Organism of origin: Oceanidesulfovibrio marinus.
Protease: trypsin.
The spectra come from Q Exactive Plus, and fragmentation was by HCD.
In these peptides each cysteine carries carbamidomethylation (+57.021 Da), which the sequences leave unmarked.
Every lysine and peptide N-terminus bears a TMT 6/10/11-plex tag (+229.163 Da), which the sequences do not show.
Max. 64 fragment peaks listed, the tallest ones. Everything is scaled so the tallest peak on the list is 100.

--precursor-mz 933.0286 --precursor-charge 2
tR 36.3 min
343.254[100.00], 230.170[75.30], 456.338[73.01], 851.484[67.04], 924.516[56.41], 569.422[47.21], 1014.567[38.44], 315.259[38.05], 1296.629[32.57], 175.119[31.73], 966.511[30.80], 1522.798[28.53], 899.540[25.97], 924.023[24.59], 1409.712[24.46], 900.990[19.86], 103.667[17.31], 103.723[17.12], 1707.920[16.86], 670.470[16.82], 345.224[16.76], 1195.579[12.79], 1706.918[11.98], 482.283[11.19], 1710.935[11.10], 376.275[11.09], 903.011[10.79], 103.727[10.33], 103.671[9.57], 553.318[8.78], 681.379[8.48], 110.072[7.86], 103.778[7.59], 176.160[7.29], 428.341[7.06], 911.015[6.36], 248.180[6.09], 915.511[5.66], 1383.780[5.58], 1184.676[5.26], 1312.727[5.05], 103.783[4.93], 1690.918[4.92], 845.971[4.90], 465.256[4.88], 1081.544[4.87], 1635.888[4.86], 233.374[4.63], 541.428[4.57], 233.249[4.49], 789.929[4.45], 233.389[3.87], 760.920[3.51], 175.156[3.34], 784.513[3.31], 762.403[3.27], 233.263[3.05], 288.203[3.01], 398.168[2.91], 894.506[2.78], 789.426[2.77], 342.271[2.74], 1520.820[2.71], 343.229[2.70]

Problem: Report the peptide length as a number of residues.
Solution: The peptide is 15 residues long.

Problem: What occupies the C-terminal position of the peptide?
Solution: Arginine, written R.

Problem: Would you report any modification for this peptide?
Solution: None.

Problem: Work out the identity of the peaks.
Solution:
y1+ +R 175.119
y2+ +L 288.203
y3+ +G 345.224
y4+ +H 482.283
y5+ +A 553.318
y6+ +Q 681.379
y8+ +GI 851.484
y9+ +D 966.511
y10+ +D 1081.544
y11+ +N 1195.579
y12+ +T 1296.629
y13+ +L 1409.712
y14+ +L 1522.798
b1+ +I 343.254
b2+ +L 456.338
b3+ +L 569.422
b4+ +T 670.470
b5+ +N 784.513
b6+ +D 899.540
b7+ +D 1014.567
b9+ +GI 1184.676
b10+ +Q 1312.727
b11+ +A 1383.780
b12+ +H 1520.820
b12++ 760.920
b13++ +G 789.426
b14+ +L 1690.918
b14++ 845.971
y4-NH3+ 465.256
a1+ 315.259
a2+ 428.341
a3+ 541.428
parent-H2O++ 924.023
parent-NH3++ 924.516
imm(H) 110.072
cleaved tag 230.170
b13++ isotope 789.929

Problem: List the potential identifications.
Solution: {"ILLTNDDGIQAHGLR": 0.99}